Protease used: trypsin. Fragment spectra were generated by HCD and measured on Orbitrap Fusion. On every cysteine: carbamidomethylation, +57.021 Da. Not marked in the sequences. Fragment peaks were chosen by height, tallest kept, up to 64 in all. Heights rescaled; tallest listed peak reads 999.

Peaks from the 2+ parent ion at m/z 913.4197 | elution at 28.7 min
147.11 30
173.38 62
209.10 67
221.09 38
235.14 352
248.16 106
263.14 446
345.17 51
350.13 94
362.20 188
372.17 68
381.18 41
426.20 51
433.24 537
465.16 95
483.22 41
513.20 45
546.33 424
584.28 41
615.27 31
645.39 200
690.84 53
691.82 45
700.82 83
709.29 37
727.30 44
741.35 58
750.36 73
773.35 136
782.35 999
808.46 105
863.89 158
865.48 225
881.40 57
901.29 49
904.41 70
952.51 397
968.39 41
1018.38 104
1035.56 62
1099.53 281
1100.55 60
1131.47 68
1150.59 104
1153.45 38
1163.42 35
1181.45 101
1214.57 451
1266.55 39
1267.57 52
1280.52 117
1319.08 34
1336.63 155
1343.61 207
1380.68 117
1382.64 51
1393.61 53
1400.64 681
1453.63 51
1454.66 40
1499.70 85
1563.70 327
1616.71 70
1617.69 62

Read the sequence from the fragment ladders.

The precursor sits at m/z 913.4197 with charge 2+, so the neutral mass is 1824.825 Da.

y ions, from the C-terminus, starting at water plus a proton (19.018):
y1 147.11: +128.09 = K
y2 248.16: +101.05 = T
y3 362.20: +114.04 = N
y4 433.24: +71.04 = A
y5 546.33: +113.09 = L/I
y6 645.39: +99.06 = V
y7 808.46: +163.07 = Y
y8 865.48: +57.02 = G
y9 952.51: +87.03 = S
y11 1214.57: +262.06 = a gap that may be D + M(+15.99) (this step gives no order)
y12 1343.61: +129.04 = E
y13 1400.64: +57.03 = G
y14 1563.70: +163.06 = Y
Gap between the last y ion and the whole peptide (MH+): 262.13 = a gap that may be V + Y (this step gives no order)

b-ion ladder, read starting at the N-terminus, from a single proton (1.007):
b2 263.14: +262.13 = a gap that may be V + Y (this step gives no order)
b3 426.20: +163.06 = Y
b4 483.22: +57.02 = G
b6 727.30: +244.08 = a gap that may be D + E, or M(+15.99) + P (this step gives no order)
b ion 1018.38: +291.08 = a gap that may be C(+57.02) + M (this step gives no order)
b ion 1181.45: +163.07 = Y
b ion 1280.52: +99.07 = V
b ion 1393.61: +113.09 = L/I

Between the cleavages of b 727.30 and y 1214.57, by the precursor mass: 115.03 = D
Between the cleavages of b 727.30 and y 952.51, by the precursor mass: 147.03 = M(+15.99)

These steps get as far as <gap 262.13>YGEDM[Oxidation]SGYVLANTK, leaving the gaps open. L = Leu or Ile.

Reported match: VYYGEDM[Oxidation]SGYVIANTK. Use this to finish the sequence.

VY accounts for the 262.13 gap (calc. 262.132).
The peptide's calculated mass is 1824.824 Da.

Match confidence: 99%
Labelled peaks:
147.11: y1
221.09: int YG
235.14: a2
248.16: y2
263.14: b2
345.17: y3-NH3
350.13: int YGE
362.20: y3
426.20: b3
433.24: y4
465.16: int YGED
483.22: b4
513.20: int YYGE
546.33: y5
645.39: y6
691.82: y13-H2O^2+
700.82: y13^2+
727.30: b6
750.36: y14-CH4SO^2+
773.35: y14-H2O^2+
782.35: y14^2+
808.46: y7
863.89: y15^2+
865.48: y8
904.41: prec-H2O^2+
952.51: y9
1018.38: b9
1153.45: a10
1181.45: b10
1214.57: y11
1280.52: b11
1336.63: y13-CH4SO
1343.61: y12
1393.61: b12
1400.64: y13
1499.70: y14-CH4SO
1563.70: y14